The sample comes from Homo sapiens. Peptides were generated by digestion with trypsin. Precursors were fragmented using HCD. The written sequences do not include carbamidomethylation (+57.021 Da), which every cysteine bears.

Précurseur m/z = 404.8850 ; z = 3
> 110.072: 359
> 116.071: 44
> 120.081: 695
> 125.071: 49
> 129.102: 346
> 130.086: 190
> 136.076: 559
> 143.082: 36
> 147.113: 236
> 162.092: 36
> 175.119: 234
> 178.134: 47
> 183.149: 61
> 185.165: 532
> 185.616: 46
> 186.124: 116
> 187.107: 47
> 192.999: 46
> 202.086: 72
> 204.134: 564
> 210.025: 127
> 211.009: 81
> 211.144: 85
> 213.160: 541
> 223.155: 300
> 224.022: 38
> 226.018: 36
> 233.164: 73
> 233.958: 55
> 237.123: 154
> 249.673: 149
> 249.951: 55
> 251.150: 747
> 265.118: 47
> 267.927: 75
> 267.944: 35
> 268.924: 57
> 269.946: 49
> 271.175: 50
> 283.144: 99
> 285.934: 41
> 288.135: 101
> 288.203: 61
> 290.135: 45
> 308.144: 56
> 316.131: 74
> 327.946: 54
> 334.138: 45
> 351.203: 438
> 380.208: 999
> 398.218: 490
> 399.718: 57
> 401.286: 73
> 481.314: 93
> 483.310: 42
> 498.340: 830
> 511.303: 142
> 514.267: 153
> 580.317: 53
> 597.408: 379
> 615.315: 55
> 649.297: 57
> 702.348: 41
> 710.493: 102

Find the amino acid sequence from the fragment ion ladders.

The precursor at m/z 404.8850, charge 3+, has a neutral mass of 1211.633 Da.

y series, C-terminal end first, starting from the mass of water plus a proton (19.018):
y1 147.113: +128.095 = K
y2 204.134: +57.021 = G
y3 351.203: +147.069 = F
y4 514.267: +163.064 = Y
y5 615.315: +101.048 = T
y6 702.348: +87.033 = S
Mass difference, last y ion to MH+: 510.29 = residues left unassigned

b ladder (N-terminus first), start = proton (1.007):
b2 251.150: +250.143 = maybe H + L/I; order not shown
b3 398.218: +147.068 = F
b4 511.303: +113.085 = L/I

What the steps support is [gap 250.143]FLSTYFGK; they leave the rest open. Each L may be isoleucine.

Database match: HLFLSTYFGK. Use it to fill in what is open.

250.143: HL, 250.143 by calculation
Total: 1211.634 Da calculated, 1211.633 Da from the precursor.

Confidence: 99%
Explained peaks:
- 147.11: y1
- 204.13: y2
- 351.20: y3
- 514.27: y4
- 615.32: y5
- 702.35: y6
- 251.15: b2
- 398.22: b3
- 511.30: b4
- 129.10: y1-H2O
- 130.09: y1-NH3
- 186.12: y2-H2O
- 187.11: y2-NH3
- 380.21: b3-H2O
- 223.16: a2
- 483.31: a4
- 237.12: int TY-CO
- 265.12: int TY
- 110.07: H immonium
- 120.08: F immonium
- 136.08: Y immonium